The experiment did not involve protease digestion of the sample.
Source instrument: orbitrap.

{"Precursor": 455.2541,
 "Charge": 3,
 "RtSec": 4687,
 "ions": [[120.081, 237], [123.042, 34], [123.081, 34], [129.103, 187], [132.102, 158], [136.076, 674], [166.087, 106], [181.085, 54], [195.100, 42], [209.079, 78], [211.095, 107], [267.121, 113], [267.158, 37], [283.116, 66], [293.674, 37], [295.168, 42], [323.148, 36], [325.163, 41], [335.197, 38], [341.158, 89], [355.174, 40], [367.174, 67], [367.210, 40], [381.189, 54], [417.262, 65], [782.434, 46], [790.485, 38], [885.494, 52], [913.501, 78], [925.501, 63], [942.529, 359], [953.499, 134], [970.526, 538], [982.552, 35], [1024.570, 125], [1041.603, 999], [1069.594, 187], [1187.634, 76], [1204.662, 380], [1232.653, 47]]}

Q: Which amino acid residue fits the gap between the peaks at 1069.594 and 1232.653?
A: Spacing 163.059 -> tyrosine (Y), residue mass 163.063.

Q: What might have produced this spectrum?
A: RFIPRENGVYL
How sure: firm, 99%
Other candidates: n/a

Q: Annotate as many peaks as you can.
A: y(1) (132.10) | y(2) (295.17) | b(3) (417.26) | b(7) (913.50) | b(8) (970.53) | b(9) (1069.59) | b(10) (1232.65) | b(6)-NH3 (782.43) | b(8)-NH3 (953.50) | a(8) (942.53) | a(9) (1041.60) | a(10) (1204.66) | imm F (120.08) | imm Y (136.08)

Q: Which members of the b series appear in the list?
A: b3, b7, b8, b9 and b10.